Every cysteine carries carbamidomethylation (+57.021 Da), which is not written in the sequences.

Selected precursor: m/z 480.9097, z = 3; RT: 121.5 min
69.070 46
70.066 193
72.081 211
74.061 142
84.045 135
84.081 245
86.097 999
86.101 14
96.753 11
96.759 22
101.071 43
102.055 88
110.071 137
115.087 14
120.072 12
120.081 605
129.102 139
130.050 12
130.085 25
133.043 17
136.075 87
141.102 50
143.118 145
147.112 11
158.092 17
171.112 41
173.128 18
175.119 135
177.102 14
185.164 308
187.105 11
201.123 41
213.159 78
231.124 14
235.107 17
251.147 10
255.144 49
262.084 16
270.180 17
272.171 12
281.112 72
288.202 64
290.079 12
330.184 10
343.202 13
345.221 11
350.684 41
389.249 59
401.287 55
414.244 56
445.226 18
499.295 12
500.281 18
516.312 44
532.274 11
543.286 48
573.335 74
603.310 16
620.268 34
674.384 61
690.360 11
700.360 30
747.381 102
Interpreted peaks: 74.06 imm(T) | 84.05 imm(E-H2O) | 84.08 imm(K-NH3) | 86.10 imm(L/I) | 102.06 imm(E) | 120.08 imm(F) | 133.04 imm(C(cam)) | 158.09 y1-NH3 | 175.12 y1 | 262.08 internal TC | 288.20 y2 | 290.08 internal CE | 401.29 y3 | 516.31 y4 | 573.34 y5 | 620.27 b5 | 674.38 y6
Top hit: KTTCEFTGDILR
Conf.: confident
Other candidates: n/a
Modifications: only the fixed ones
Mass error: -0.4 ppm
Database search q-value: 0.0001
Source protein: Vacuolar proton pump subunit B (TRIADDRAFT_32492, B3SAY3)
Position in protein: 88-99
Measured neutral mass: 1439.707 Da
Order not fixed by the main ion series: K1-E5
Another precursor seems to contribute: IVGFEAAPR (2+, m/z 480.27): 213.16 b2 | 270.18 b3 | 272.17 y2 | 414.24 y4 | 543.29 y5 | 690.36 y6 | 747.38 y7

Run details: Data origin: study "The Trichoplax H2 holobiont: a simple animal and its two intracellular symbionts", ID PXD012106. This one is from Trichoplax sp. H2. FASP digestion of pooled Trichoplax (10 or 30 animals), 0.8-3 ug peptide, nanoLC 75 cm C18 column with 460 min gradient, Q Exactive Plus. Conditions of this sample: material: whole animals. Digest: trypsin. How were the ions fragmented? By HCD.